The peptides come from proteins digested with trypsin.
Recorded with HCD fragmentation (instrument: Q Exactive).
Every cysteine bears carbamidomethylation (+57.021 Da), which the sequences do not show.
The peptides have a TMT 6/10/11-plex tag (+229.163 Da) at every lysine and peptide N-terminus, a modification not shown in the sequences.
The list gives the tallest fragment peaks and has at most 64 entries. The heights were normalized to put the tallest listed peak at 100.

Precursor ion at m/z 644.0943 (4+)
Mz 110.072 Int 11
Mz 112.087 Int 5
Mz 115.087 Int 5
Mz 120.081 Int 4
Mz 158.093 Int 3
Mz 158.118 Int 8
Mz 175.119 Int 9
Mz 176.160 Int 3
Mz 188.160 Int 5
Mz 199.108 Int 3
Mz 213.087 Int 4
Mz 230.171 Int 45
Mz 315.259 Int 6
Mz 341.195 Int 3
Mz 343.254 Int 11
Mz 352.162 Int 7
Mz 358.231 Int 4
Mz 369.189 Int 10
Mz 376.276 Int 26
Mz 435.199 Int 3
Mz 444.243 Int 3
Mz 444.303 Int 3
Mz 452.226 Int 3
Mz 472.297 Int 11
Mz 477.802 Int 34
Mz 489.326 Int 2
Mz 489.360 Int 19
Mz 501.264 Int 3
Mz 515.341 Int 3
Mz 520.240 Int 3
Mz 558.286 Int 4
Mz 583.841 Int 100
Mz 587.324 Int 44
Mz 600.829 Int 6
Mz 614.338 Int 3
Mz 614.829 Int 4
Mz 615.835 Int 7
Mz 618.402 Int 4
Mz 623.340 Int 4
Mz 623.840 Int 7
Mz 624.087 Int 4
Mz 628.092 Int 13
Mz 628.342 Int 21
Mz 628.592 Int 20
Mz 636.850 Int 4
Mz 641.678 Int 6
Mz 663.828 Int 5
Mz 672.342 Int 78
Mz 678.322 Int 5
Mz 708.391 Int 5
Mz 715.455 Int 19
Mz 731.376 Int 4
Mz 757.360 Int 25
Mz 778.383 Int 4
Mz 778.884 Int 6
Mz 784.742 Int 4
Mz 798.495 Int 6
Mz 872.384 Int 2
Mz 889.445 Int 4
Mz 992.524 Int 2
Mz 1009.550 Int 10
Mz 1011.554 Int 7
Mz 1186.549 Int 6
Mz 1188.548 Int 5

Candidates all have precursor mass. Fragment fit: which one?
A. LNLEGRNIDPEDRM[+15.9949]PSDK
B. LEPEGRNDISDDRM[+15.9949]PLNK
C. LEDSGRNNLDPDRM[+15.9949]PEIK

C - LEDSGRNNLDPDRM[+15.9949]PEIK. b and y ions matched in the spectrum: 2 for A, 3 for B and 16 for C.

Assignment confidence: 99%
Assignments: y8-CH4SO++ at 583.84, b10++ at 672.34, intact tag at 230.17, b3+ at 587.32, y1+ at 376.28, precursor-CH4SO++++ 13C at 628.34, precursor-CH4SO++++ 13C2 at 628.59, y2+ at 489.36, y4+ at 715.46, precursor-CH4SO++++ at 628.09, b2+ at 472.30, b1+ at 343.25, int(PDR) at 369.19, y8++ at 615.84, a1+ at 315.26, y5-CH4SO+ at 798.50, b12++ 13C at 778.88, Imm-R-NH3 at 112.09, b10-NH3++ at 663.83, b8++ at 558.29, b5+ at 731.38, y4++ at 358.23, b9++ at 614.83, b12++ at 778.38, y3+ at 618.40, b6++ at 444.24, b7++ at 501.26, a2+ at 444.30